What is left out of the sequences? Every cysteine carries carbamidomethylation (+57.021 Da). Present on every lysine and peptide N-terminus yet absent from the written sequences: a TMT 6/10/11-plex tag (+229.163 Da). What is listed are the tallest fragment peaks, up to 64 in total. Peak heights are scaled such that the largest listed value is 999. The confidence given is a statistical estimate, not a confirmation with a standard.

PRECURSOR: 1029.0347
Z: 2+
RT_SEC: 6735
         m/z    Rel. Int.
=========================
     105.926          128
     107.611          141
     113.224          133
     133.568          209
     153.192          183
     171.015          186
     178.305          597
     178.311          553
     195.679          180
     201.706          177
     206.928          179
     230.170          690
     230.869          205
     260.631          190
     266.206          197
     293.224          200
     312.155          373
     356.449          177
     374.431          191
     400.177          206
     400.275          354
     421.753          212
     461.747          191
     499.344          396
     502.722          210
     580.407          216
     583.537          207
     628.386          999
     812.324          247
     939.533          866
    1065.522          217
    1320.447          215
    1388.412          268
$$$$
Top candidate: GLVEPVDVVDNADGTQTV
Assignment confidence: low, 60%
Measured neutral mass: 2056.055 Da
Ions assigned: 230.17 = cleaved tag, 312.16 = internal PVD, 400.28 = b2, 499.34 = b3, 628.39 = b4, 939.53 = b7

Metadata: The sample was prepared from Mus musculus. Cleaved with trypsin. Acquisition details: instrument Orbitrap Fusion Lumos, fragmentation HCD.